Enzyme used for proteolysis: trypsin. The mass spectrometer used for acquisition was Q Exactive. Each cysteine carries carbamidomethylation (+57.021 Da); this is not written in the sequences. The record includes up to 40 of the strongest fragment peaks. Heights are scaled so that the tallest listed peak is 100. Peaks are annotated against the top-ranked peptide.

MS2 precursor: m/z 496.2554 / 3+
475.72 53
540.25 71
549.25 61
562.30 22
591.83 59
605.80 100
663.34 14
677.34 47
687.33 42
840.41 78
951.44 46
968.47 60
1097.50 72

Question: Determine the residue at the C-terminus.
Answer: K = lysine.

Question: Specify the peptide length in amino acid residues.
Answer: 12 residues in total.

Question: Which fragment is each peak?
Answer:
677.34  y(6)
840.41  y(7) +Y
968.47  y(8) +Q
1097.50  y(9) +E
549.25  y(9)(2+)
605.80  y(10)(2+) +I
687.33  y(11)(2+) +Y
951.44  y(8)-NH3
475.72  y(8)-H2O(2+)
540.25  y(9)-H2O(2+)

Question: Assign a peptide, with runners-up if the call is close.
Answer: LYIEQYEKDASK
Posterior probability: 0.99